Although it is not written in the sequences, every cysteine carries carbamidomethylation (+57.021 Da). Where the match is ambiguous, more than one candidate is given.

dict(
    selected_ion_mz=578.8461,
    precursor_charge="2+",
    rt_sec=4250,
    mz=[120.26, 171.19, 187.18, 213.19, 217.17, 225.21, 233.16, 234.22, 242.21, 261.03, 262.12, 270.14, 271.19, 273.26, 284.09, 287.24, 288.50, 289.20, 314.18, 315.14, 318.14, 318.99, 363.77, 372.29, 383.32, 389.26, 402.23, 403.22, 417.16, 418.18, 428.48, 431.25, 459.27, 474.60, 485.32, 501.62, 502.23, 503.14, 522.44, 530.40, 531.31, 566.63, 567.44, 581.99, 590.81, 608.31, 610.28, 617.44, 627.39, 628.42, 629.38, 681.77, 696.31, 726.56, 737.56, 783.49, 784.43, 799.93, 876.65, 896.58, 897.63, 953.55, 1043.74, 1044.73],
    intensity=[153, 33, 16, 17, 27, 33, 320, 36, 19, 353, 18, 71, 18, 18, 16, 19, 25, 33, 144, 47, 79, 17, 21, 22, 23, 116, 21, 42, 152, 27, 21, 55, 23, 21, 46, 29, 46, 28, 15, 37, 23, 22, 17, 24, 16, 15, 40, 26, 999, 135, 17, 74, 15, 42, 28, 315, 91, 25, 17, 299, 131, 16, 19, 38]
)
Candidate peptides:
#1 IFLGVPQIGGR	99%
Modified residues: none | Calculated monoisotopic mass: 1155.6764 Da | Mass error: +1.1 ppm | Explained intensity: 68% | Backbone bonds with an ion: 6 of 10 | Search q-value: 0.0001 | Source protein: Transaldolase (tal, A0AAX3WE21) | Protein positions: 560-570 | Protein's organism: Methylorubrum extorquens | Residues whose order the peaks leave open: I1-F2, P6-Q7, G9-R11
Assigned peaks: 120.26 = imm(F), 233.16 = a2, 261.03 = b2, 289.20 = y3, 314.18 = y6++, 363.77 = y7++, 402.23 = y4, 403.22 = a4, 431.25 = b4, 627.39 = y6, 628.42 = y6 M+1, 726.56 = y7, 737.56 = b7-H2O, 783.49 = y8, 784.43 = y8 M+1, 896.58 = y9, 897.63 = y9 M+1

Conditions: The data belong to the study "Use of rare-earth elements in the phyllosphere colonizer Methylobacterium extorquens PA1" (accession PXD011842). Derived from Methylorubrum extorquens PA1. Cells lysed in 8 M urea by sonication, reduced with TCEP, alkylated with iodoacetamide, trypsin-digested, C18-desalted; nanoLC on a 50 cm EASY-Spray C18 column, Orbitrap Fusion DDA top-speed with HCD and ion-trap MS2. Experimental condition: strain: PA1; material: bacterial cells. Proteolysis: trypsin. Data were collected with HCD fragmentation on Orbitrap Fusion. Expect fragment mass errors of up to 0.5 m/z.